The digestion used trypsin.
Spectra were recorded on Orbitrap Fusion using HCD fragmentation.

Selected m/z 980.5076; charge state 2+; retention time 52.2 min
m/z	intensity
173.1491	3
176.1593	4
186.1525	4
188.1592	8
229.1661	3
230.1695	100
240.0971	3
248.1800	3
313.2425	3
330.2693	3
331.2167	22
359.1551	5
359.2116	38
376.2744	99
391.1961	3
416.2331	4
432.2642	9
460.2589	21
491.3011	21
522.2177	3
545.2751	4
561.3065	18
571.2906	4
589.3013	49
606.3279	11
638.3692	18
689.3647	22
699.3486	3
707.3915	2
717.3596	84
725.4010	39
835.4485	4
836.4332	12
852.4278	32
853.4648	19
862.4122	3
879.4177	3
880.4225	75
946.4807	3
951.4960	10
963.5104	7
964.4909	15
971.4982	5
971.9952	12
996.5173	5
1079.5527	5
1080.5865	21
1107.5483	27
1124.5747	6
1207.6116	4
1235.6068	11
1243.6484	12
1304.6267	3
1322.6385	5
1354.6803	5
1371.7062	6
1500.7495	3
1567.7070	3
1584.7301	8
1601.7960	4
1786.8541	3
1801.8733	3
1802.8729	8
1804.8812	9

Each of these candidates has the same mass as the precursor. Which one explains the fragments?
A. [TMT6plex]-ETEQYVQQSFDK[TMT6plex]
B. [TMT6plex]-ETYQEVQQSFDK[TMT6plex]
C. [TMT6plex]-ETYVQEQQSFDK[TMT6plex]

Option A, [TMT6plex]-ETEQYVQQSFDK[TMT6plex]. Ion types: b and y; matched: 19 for A, 15 for B and 13 for C.

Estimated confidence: almost certain, 99%
What each peak is: 230.17 -> tag ion; 376.27 -> y1; 717.36 -> b4; 880.42 -> b5; 589.30 -> b3; 725.40 -> y4; 359.21 -> b1; 852.43 -> a5; 1107.55 -> b7; 331.22 -> a1; 689.36 -> a4; 1080.59 -> y7; 491.30 -> y2; 460.26 -> b2; 853.46 -> y5; 638.37 -> y3; 561.31 -> a3; 964.49 -> y6-NH3; 1243.65 -> y8; 972.00 -> parent-NH3++; 836.43 -> y5-NH3; 1235.61 -> b8; 432.26 -> a2; 1584.73 -> b11; 963.51 -> y6-H2O; 1371.71 -> y9; 1079.55 -> a7; 1322.64 -> b9; 971.50 -> parent-H2O++; 359.16 -> int. TEQ; 1354.68 -> y9-NH3; 1601.80 -> y11; 571.29 -> b3-H2O; 835.45 -> y5-H2O; 1207.61 -> a8; 1304.63 -> b9-H2O; 1567.71 -> b11-NH3; 522.22 -> int. TEQY; 699.35 -> b4-H2O; 862.41 -> b5-H2O; 1500.75 -> y10; 391.20 -> int. QYV; 707.39 -> y4-H2O